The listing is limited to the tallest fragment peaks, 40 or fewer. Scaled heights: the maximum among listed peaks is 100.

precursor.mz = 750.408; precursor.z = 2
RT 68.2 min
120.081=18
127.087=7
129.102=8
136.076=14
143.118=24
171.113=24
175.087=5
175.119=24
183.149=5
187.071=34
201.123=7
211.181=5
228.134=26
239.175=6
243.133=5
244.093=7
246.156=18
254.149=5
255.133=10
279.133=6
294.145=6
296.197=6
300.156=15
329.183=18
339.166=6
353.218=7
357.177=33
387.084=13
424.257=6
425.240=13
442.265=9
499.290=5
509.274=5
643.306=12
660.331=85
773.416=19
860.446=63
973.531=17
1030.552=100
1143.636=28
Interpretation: GLGEIGLSIPTSEAR
P(correct): 99%
Modifications: none
Formula: C64H110N18O23
Monoisotopic mass: 1498.7991 Da
Bonds covered: 10 of 14
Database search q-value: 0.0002
Protein: Calmodulin (PTSG_03268, F2U4P7)
Residues: 497-511
Organism: Salpingoeca rosetta
Labelled peaks: y_1 175.119; y_2 246.156; y_6 660.331; y_7 773.416; y_8 860.446; y_9 973.531; y_10 1030.552; y_11 1143.636; b_2 171.113; b_3 228.134; b_4 357.177; y_6-NH3 643.306; b_4-H2O 339.166; b_6-H2O 509.274; a_2 143.118; a_4 329.183; int GE 187.071; int LS 201.123; int EI 243.133; int LGE 300.156

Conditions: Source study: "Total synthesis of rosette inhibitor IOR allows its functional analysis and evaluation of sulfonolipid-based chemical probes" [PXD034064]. Photoaffinity probe (7.5 µM) labelling with UV crosslinking, then click chemistry to biotin-TAMRA. Streptavidin enrichment with on-bead trypsin/Lys-C digestion, or in-gel digestion. Nano-LC on a 50 cm C18 column, DDA on Q Exactive Plus/HF. Digestion was done with trypsin.